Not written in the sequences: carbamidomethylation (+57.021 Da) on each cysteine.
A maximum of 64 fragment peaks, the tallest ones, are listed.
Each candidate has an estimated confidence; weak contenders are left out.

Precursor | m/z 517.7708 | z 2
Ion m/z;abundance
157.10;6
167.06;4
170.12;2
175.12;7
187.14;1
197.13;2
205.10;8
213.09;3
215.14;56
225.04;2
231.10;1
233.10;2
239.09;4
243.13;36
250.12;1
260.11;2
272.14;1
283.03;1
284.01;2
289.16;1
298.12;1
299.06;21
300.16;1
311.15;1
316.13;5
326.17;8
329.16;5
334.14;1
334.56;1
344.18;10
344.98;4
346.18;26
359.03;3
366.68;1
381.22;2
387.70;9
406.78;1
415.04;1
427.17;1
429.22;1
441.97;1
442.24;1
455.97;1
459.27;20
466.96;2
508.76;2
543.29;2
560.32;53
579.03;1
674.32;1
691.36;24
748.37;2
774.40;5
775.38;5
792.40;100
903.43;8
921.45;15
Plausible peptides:
  LETMTLGNR (0.99)
PTMs: none
Chemical formula: C42H75N13O15S
Calculated monoisotopic mass: 1033.5226 Da
Precursor mass error: +4.3 ppm
Bond coverage: 8 of 8
Source protein: Z-DNA-binding protein 1 (ZBP1, Q9H171)
Species: Homo sapiens
Neutral mass: 1033.527 Da
Stretches of unproven order: none
Identified fragments:
| m/z | ion |
|---|---|
| 175.12 | y1 |
| 205.10 | TM-CO internal |
| 213.09 | ET-H2O internal |
| 215.14 | a2 |
| 231.10 | ET internal |
| 233.10 | TM internal |
| 243.13 | b2 |
| 272.14 | y2-NH3 |
| 289.16 | y2 |
| 316.13 | TMT-H2O internal |
| 326.17 | b3-H2O |
| 329.16 | y3-NH3 |
| 334.14 | TMT internal |
| 344.18 | b3 |
| 346.18 | y3 |
| 387.70 | y7-H2O(2+) |
| 442.24 | y4-NH3 |
| 459.27 | y4 |
| 508.76 | precursor-H2O(2+) |
| 543.29 | y5-NH3 |
| 560.32 | y5 |
| 691.36 | y6 |
| 774.40 | y7-H2O |
| 775.38 | y7-NH3 |
| 792.40 | y7 |
| 903.43 | y8-H2O |
| 921.45 | y8 |

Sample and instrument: Sample organism: Homo sapiens. Digestion enzyme: trypsin. Ions fragmented via HCD.